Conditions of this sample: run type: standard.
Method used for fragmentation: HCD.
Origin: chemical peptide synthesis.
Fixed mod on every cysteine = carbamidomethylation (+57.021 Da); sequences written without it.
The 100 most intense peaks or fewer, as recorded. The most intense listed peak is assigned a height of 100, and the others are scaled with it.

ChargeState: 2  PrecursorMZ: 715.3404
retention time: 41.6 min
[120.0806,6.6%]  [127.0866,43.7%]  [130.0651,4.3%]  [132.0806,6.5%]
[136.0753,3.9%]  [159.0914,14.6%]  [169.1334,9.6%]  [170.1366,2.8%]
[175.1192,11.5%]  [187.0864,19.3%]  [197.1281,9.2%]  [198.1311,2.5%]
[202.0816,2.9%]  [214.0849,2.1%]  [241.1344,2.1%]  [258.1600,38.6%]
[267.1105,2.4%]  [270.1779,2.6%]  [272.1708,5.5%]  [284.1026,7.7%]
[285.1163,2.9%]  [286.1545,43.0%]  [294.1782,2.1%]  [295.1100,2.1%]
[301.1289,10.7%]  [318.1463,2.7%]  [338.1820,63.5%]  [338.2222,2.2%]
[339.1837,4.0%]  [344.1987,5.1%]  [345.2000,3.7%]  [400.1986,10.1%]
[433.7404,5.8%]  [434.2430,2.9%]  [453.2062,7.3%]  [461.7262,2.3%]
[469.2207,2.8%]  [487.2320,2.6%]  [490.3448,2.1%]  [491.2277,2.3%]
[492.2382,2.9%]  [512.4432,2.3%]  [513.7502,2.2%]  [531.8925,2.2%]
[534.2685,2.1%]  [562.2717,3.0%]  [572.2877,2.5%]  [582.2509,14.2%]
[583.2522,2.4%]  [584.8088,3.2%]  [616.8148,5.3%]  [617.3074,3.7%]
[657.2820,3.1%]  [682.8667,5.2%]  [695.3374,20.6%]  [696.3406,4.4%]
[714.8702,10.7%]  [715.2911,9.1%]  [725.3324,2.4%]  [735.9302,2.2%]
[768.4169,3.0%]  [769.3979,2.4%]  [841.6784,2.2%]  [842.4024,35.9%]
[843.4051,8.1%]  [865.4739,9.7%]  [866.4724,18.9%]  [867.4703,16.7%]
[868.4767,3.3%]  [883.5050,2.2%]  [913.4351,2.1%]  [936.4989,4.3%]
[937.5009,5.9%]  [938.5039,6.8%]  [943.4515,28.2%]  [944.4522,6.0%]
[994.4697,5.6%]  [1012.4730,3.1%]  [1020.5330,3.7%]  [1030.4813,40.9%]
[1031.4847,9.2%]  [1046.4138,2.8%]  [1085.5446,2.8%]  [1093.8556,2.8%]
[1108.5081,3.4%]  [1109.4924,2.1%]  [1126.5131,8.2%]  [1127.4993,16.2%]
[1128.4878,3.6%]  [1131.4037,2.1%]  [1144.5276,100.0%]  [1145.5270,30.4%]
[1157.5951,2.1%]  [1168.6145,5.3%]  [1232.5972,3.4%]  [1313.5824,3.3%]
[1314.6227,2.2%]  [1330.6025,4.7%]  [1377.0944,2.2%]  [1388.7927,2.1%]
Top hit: VWNSTFIEDYR
Est. probability: 99%
Other possibilities: none close
Theoretical neutral mass: 1428.6674 Da; Precursor mass error: -0.8 ppm; Share of listed intensity explained: 62%; Bonds covered: 10 of 10
Peaks accounted for: 175.1192 y1 | 338.1820 y2 | 453.2062 y3 | 582.2509 y4 | 695.3374 y5 | 842.4024 y6 | 943.4515 y7 | 1030.4813 y8 | 1144.5276 y9 | 1330.6025 y10 | 286.1545 b2 | 400.1986 b3 | 487.2320 b4 | 1012.4730 y8-H2O | 1126.5131 y9-H2O | 1127.4993 y9-NH3 | 1313.5824 y10-NH3 | 469.2207 b4-H2O | 258.1600 a2 | 202.0816 internal-NS | 301.1289 internal-WN | 120.0806 F immonium | 136.0753 Y immonium | 159.0914 W immonium | 339.1837 y2 M+1 | 583.2522 y4 M+1 | 696.3406 y5 M+1 | 843.4051 y6 M+1 | 944.4522 y7 M+1 | 1031.4847 y8 M+1 | 1145.5270 y9 M+1